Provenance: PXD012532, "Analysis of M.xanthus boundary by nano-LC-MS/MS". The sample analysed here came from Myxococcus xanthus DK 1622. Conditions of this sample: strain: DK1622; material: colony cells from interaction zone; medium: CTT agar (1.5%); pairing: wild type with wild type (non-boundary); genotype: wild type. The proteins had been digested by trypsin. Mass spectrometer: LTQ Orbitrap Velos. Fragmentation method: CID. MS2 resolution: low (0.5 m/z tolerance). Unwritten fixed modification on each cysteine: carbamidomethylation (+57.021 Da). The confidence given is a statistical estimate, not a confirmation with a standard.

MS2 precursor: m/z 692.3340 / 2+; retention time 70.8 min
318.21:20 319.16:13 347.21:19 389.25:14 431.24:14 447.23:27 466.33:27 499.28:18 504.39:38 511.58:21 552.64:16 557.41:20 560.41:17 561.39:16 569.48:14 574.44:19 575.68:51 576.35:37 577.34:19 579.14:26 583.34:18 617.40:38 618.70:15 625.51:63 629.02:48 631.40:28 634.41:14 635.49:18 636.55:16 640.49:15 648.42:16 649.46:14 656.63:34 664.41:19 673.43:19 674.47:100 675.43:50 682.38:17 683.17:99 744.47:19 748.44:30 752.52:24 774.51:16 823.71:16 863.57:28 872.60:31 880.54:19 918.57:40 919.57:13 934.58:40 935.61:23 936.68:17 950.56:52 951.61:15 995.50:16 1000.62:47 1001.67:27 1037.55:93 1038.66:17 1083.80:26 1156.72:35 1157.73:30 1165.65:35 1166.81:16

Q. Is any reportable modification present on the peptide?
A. None.

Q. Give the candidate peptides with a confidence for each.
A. FAGASSDMLDTIR
Assignment confidence: 0.99
Could also be: none

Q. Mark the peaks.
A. 347.21 = b4; 389.25 = y3; 504.39 = y4; 583.34 = y11^2; 617.40 = y5; 683.17 = prec-H2O^2; 748.44 = y6; 863.57 = y7; 880.54 = b9; 950.56 = y8; 951.61 = y8 13C; 995.50 = b10; 1037.55 = y9; 1038.66 = y9 13C; 1165.65 = y11; 1166.81 = y11 13C

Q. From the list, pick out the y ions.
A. y3, y4, y5, y6, y7, y8, y9 and y11.

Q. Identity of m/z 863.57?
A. The ion y7 gives the peak at m/z 863.57; it corresponds to the last 7 residues (DMLDTIR), charge 1+.

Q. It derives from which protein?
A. Large ribosomal subunit protein uL30 (rpmD, Q1D757), residues 11 to 23.

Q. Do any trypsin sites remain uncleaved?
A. Missed sites: 0.